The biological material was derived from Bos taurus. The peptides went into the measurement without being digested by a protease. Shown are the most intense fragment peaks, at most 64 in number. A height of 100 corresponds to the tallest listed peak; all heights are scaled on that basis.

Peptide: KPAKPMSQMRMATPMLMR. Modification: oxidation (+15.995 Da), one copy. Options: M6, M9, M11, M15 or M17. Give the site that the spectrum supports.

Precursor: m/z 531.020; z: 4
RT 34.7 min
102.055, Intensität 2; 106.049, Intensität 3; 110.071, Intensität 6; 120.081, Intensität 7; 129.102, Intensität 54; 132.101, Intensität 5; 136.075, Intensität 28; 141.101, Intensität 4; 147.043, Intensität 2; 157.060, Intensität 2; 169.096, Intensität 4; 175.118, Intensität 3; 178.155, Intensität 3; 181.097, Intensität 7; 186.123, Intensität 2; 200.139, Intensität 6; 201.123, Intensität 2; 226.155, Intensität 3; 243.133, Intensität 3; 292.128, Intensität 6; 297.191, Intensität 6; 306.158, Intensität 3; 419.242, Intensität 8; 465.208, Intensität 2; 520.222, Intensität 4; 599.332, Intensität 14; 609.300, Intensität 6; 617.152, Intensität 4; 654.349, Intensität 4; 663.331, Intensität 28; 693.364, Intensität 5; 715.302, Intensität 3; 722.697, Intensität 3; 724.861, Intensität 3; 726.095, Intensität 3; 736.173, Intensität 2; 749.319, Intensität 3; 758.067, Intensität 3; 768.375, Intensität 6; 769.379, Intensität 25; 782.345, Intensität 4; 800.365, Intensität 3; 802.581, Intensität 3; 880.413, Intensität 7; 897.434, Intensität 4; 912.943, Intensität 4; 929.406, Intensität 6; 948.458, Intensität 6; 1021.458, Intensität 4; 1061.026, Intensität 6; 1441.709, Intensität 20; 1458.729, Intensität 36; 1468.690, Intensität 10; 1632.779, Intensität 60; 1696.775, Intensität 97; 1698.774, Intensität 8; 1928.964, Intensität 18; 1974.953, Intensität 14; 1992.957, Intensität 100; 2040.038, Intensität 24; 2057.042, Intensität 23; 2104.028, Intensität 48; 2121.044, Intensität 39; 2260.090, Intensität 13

The position is M15, as in KPAKPMSQMRMATPM[Oxidation]LMR. A modification at M15 accounts for y(2) at 306.158 and y(3) at 419.242, whereas one at M17 does not. Evidence: y(5) at 663.331 and b(13) at 1458.729. Fits M15. Does not fit M11. y(5) at 663.331 and b(13) at 1458.729 can be matched with the modification on M15, but not with it on M9.

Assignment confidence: 0.98
Fragment annotation:
  175.12 y(1)
  306.16 y(2)
  419.24 y(3)
  663.33 y(5)
  1468.69 y(12)
  800.37 y(13)^2
  1696.78 y(14)
  912.94 y(15)^2
  948.46 y(16)^2
  1992.96 y(17)
  226.16 b(2)
  297.19 b(3)
  1458.73 b(13)
  599.33 y(5)-CH4SO
  1632.78 y(14)-CH4SO
  1928.96 y(17)-CH4SO
  1974.95 y(17)-H2O
  1441.71 b(13)-NH3
  1061.03 precursor^2
  2121.04 precursor
  141.10 int PA-CO
  169.10 int PA
  200.14 int AK